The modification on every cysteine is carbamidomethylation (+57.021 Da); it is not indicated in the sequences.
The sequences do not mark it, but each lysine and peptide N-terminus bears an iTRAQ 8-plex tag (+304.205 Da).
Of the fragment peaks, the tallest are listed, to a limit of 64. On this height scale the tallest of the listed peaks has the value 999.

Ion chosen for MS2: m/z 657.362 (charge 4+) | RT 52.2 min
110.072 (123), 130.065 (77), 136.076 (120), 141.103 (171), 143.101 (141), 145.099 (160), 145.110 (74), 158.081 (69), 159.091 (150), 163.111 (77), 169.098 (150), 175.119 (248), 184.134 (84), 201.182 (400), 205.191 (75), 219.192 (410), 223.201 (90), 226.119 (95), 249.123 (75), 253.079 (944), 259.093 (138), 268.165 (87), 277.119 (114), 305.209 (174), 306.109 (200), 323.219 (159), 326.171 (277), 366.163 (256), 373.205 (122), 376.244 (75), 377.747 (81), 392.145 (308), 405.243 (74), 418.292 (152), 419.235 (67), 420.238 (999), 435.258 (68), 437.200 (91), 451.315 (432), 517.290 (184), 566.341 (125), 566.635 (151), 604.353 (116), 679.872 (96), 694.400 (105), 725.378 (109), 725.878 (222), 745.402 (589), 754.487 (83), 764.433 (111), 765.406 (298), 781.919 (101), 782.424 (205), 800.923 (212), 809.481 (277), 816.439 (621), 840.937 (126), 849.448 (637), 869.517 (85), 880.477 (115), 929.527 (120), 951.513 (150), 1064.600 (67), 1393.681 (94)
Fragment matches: 175.119 is y1, 226.119 is int PAG, 326.171 is int PLD, 377.747 is y3++, 420.238 is b1, 435.258 is y4++, 517.290 is b2, 566.635 is y12+++, 679.872 is y8++, 745.402 is b4, 754.487 is y3, 765.406 is y10++, 800.923 is y11++, 816.439 is b5, 840.937 is y12-NH3++, 849.448 is y12++, 869.517 is y4, 929.527 is b6
Top candidate: DPLDALPAGNFNLDDFKR
Match confidence: firm
Molecular formula: C104[13C]14H184N30[15N]2O35
Calculated monoisotopic mass: 2625.4012 Da
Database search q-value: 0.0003
From protein: Elongation factor 1-gamma (C7M84_022687, A0A3R7NDA8)
Residues: 266-283
Taxon: Penaeus vannamei
Observed mass: 2625.419 Da

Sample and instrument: The sample was taken from Penaeus vannamei. The sample: material: hepatopancreas; treatment: white spot syndrome virus infection; time: 12 h post infection. Digest: trypsin. MS instrument: Q Exactive HF.